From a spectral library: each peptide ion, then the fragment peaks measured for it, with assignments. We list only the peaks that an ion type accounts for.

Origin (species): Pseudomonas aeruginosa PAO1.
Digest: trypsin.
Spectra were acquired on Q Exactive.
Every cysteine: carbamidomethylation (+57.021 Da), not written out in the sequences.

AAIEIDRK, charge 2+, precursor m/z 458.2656
84.081 : 4 "imm. K-NH3", 86.097 : 100 "imm. L/I", 115.087 : 21 "a2", 129.102 : 8 "y1-H2O", 143.081 : 19 "b2", 147.113 : 3 "y1", 157.133 : 9 "internal-AI-CO", 185.128 : 4 "internal-AI",
215.139 : 9 "internal-IE-CO", 225.123 : 2 "internal-IE-H2O", 243.133 : 11 "internal-IE", 256.165 : 8 "b3", 303.214 : 13 "y2", 314.169 : 1 "internal-AIE", 321.681 : 4 "y5-H2O++", 330.685 : 4 "y5++",
387.229 : 24 "y6++", 418.240 : 9 "y3", 422.748 : 9 "y7++", 531.325 : 27 "y4", 642.358 : 3 "y5-H2O", 660.367 : 36 "y5", 773.448 : 10 "y6"
Posterior probability: 99%

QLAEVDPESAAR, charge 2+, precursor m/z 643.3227
101.071 : 3 "a1", 102.056 : 3 "imm. E", 175.119 : 16 "y1", 201.086 : 27 "internal-AE", 214.155 : 36 "a2", 224.139 : 12 "b2-H2O", 225.123 : 3 "b2-NH3", 242.150 : 12 "b2",
295.175 : 3 "b3-H2O", 296.160 : 12 "b3-NH3", 300.156 : 3 "internal-AEV", 313.185 : 11 "b3", 315.663 : 3 "y6++", 317.190 : 3 "y3", 404.225 : 15 "y4", 424.217 : 4 "b4-H2O",
425.202 : 5 "b4-NH3", 442.232 : 3 "b4", 630.320 : 100 "y6", 634.314 : 34 "prec-H2O++", 638.311 : 11 "b6-H2O", 745.348 : 39 "y7", 844.415 : 23 "y8", 973.461 : 18 "y9",
1044.494 : 39 "y10"
Posterior probability: 99%